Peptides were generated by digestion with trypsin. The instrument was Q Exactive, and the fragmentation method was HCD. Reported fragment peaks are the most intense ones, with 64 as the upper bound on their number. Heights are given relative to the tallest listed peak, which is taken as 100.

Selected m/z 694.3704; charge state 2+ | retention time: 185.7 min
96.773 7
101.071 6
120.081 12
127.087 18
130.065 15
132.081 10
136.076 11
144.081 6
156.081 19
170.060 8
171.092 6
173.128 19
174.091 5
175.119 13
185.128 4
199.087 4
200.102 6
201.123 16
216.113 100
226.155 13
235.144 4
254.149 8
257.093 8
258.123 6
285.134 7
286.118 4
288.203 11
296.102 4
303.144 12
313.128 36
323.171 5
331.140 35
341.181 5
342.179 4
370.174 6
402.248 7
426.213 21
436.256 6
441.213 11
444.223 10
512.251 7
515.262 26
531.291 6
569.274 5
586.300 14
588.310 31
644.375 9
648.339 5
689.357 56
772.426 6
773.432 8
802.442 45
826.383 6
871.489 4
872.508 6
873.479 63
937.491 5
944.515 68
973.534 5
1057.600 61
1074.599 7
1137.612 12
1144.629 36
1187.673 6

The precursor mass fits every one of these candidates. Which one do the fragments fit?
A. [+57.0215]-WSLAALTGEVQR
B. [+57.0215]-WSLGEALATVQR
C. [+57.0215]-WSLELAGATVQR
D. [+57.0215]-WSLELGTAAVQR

Choose A, [+57.0215]-WSLAALTGEVQR. b and y ions matched to peaks: 14 for A, 7 for B, 7 for C and 7 for D.

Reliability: strong, 90%
Interpreted peaks:
y1: 175.119
y3: 402.248
y4: 531.291
y5: 588.310
y6: 689.357
y7: 802.442
y8: 873.479
y9: 944.515
y10: 1057.600
y11: 1144.629
b2: 331.140
b3: 444.223
b4: 515.262
b5: 586.300
b2-H2O: 313.128
b3-H2O: 426.213
a1: 216.113
a2: 303.144
internal-SL-CO: 173.128
internal-LA: 185.128
internal-SL: 201.123
imm Q: 101.071